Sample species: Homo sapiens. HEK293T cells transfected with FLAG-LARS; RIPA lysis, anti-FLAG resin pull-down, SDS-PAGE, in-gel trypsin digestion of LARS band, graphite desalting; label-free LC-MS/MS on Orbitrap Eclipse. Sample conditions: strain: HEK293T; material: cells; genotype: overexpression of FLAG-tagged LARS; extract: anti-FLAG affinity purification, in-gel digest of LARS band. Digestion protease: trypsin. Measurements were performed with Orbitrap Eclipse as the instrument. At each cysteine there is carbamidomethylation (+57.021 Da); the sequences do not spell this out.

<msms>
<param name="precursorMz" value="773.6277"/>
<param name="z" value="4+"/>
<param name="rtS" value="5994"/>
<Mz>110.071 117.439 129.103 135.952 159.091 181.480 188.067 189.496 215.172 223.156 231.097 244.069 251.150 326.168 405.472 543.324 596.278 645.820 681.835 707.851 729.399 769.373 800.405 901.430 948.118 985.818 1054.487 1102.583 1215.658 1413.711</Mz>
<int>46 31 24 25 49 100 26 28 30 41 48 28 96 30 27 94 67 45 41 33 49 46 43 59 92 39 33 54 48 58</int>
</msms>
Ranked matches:
1. HLSYYLYNHVAMWPEQSDKWPTAVR | 0.90
Modifications: none | Chemical formula: C144H203N37O38S | Mass error: +0.2 ppm | Explained intensity: 51% | Cleavages seen: 8 of 24 | Protein: Leucine--tRNA ligase, cytoplasmic (LARS1, Q9P2J5) | Location: 681-705 | Precursor neutral mass: 3090.482 Da | Peptide ends: one end was not made by the enzyme | Stretches of unproven order: H1-L2, S3-N8, A11-M12, P14-K19, P21-R25
Fragment annotation: {"251.150": "b2", "543.324": "y5", "596.278": "b9++", "901.430": "y15++", "1413.711": "y12", "729.399": "y6", "159.091": "Imm-W", "110.071": "Imm-H", "769.373": "precursor-NH3++++", "645.820": "b10++", "800.405": "y13++", "223.156": "a2", "1054.487": "b8"}